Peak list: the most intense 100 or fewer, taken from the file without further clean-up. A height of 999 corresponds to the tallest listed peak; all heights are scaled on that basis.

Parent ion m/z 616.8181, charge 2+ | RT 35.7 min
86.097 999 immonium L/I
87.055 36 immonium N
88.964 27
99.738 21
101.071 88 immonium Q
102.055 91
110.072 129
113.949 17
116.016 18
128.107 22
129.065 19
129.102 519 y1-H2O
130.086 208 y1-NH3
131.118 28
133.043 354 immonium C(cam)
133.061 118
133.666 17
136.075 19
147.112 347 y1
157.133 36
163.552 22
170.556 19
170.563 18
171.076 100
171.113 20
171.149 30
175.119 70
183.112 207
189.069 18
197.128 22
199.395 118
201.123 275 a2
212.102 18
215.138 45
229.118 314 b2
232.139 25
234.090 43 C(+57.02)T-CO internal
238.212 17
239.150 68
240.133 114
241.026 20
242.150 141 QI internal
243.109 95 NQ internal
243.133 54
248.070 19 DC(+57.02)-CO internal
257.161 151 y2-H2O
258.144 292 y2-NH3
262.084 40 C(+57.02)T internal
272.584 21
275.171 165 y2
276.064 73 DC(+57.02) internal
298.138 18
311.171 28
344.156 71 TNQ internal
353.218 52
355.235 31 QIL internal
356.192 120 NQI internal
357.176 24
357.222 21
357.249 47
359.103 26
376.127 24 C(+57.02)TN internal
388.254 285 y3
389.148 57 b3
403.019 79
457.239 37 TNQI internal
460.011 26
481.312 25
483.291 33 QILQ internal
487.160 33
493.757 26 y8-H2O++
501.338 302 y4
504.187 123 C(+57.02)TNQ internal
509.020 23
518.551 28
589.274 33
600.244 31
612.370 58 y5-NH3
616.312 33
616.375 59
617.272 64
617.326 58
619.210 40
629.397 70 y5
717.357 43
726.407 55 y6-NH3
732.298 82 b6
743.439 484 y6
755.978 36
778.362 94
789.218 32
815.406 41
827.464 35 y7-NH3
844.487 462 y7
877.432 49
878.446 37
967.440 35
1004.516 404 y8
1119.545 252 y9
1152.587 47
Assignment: LDC(+57.02)TNQILQK - high
Modified residues: carbamidomethylation on C3 | Formula: C51H89N15O18S | Mass error: -1.2 ppm | Intensity explained: 72% | Cleavages seen: 9 of 9 | Order not shown by the fragments: none

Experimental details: Sample species: Schistosoma mansoni. Sample conditions: material: esophageal fragment of adult worm; time: adult, 45 days after mouse infection. Protease: trypsin. Instrument for these spectra: Q Exactive HF.